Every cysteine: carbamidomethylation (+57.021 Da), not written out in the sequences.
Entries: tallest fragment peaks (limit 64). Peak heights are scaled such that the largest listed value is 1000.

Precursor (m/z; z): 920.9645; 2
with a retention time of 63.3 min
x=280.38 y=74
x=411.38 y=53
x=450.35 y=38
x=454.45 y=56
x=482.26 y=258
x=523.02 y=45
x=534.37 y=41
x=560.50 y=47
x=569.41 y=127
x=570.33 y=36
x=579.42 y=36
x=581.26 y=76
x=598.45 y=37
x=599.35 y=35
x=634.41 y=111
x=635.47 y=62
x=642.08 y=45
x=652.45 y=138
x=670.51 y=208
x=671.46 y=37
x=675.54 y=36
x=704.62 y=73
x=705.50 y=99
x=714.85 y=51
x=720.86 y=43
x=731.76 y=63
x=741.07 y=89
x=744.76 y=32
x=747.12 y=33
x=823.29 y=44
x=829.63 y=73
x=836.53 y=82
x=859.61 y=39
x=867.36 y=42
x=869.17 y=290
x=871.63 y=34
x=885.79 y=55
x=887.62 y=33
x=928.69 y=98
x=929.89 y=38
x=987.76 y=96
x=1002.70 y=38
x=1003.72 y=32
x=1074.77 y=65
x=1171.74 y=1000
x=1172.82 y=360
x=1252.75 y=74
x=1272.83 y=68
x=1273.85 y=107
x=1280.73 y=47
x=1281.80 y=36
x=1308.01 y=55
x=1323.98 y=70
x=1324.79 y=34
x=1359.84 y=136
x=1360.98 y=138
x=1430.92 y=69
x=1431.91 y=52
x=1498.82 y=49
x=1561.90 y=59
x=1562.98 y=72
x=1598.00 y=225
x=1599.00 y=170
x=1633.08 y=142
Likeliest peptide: AHAMASTPSPSEIFAVPK
Probability correct: 99%
Could also be: none found
Formula: C82H129N21O25S | Theoretical neutral mass: 1839.9189 Da | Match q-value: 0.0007 | Source protein: Protein timeless (tim, P49021) | Species: Drosophila melanogaster | Residues the ladder does not order: P10-I13, F14-A15, P17-K18
Peak assignments: 987.76 y(9); 1074.77 y(10) +S; 1171.74 y(11) +P; 1272.83 y(12) +T; 1359.84 y(13) +S; 1430.92 y(14) +A; 1561.90 y(15) +M; 1633.08 y(16) +A; 885.79 y(17)++ +H; 280.38 b(3) +AHA; 411.38 b(4) +M; 482.26 b(5) +A; 569.41 b(6) +S; 670.51 b(7) +T; 1280.73 b(13); 1498.82 b(15) +FA; 1598.00 b(16) +V; 652.45 b(7)-H2O; 836.53 b(9)-H2O; 705.50 b(14)-H2O++; 741.07 b(15)-H2O++; 454.45 a(5); 1252.75 a(13); 570.33 b(6) 13C; 671.46 b(7) 13C; 1172.82 y(11) 13C; 1281.80 b(13) 13C; 1360.98 y(13) 13C; 1431.91 y(14) 13C; 1599.00 b(16) 13C

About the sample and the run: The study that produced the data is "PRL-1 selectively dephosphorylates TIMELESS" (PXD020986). The sample was obtained from Drosophila melanogaster. The sample: strain: S2; material: cells, immunoprecipitated gel band. Digestion of the proteins employed trypsin. Instrument: LTQ Orbitrap Elite, CID. Low-resolution MS/MS; allow 0.5 m/z on fragment masses.